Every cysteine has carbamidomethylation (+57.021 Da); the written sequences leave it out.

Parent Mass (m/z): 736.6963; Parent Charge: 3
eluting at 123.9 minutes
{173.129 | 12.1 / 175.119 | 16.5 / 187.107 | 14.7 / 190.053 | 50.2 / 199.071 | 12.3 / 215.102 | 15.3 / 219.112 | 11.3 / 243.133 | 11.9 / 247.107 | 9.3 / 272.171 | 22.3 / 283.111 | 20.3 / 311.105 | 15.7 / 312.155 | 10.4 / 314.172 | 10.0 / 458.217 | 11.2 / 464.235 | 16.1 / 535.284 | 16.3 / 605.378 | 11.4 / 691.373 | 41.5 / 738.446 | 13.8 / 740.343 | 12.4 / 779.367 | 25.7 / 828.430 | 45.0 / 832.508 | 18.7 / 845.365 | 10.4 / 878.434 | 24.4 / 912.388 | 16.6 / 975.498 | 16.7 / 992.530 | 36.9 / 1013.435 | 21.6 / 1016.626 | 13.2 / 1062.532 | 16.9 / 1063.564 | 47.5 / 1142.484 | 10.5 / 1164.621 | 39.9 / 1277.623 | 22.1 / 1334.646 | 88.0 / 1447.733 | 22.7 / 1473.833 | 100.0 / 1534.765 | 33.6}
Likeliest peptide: [Acetyl]-M[Oxidation]LGSNLSIGSQSFHGVSSVSR
Match confidence: confident
Elemental formula: C92H150N28O33S
Error: +1.4 ppm
Explained intensity: 40%
Bond coverage: 11 of 20
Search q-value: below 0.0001
Organism: Schistosoma mansoni
What each peak is: y13 (1334.646), b1 (190.053), y8 (828.430), y7 (691.373), y15 (1534.765), y14 (1447.733), y12 (1277.623), y10 (1062.532), y9 (975.498), y1 (175.119), y5 (535.284), int. VS (187.107)
Likely interfering peptide: ESLETGDFEWMK (2+), giving y3 (464.235), y5 (740.343), y7 (912.388), y8 (1013.435), y9 (1142.484)

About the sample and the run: Organism: Schistosoma mansoni. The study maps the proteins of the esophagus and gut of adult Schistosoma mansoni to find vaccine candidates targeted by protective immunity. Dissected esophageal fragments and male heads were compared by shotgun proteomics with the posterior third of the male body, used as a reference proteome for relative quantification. Peptides were produced with trypsin as the protease.